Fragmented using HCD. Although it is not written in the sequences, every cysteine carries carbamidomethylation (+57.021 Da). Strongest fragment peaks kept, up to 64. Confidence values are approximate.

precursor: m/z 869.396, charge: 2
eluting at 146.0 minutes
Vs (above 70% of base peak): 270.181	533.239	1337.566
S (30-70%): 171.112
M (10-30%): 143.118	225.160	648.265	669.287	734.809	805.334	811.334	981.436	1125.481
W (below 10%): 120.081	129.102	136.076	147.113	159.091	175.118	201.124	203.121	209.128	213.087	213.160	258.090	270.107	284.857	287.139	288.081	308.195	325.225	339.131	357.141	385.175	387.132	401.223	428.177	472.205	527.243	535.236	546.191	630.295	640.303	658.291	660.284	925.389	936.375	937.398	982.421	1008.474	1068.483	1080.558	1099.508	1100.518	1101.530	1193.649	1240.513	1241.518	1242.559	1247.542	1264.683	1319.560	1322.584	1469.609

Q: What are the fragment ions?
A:
y_1 +K	147.113
y_4 +PCE	533.239
y_5 +D	648.265
y_6 +Y	811.334
y_8 +GI	981.436
y_10 +GS	1125.481
y_11 +D	1240.513
y_12 +P	1337.566
y_12^2	669.287
y_13^2 +M	734.809
b_2 +GI	171.112
b_3 +V	270.181
b_4 +M	401.223
y_1-H2O	129.102
y_12-H2O	1319.560
y_12-H2O^2	660.284
a_2	143.118
PD internal	213.087
IV internal	213.160
PC internal	258.090
PDG internal	270.107
PDGS internal	357.141
PCE internal	387.132
PDGSGI internal	527.243
imm. Y	136.076
y_11 M+1	1241.518

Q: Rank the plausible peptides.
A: GIVMPDGSGIYDPCEK
Confidence in the match: very strong

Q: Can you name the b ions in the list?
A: b2, b3 and b4.

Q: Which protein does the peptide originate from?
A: Interleukin enhancer-binding factor 3 (ILF3, Q12906), residues 282 to 297.

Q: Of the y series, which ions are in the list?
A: y1, y4, y5, y6, y8, y10, y11, y12 and y13.

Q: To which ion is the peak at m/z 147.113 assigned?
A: m/z 147.113, ion y_1, the last residue (K), charge 1+.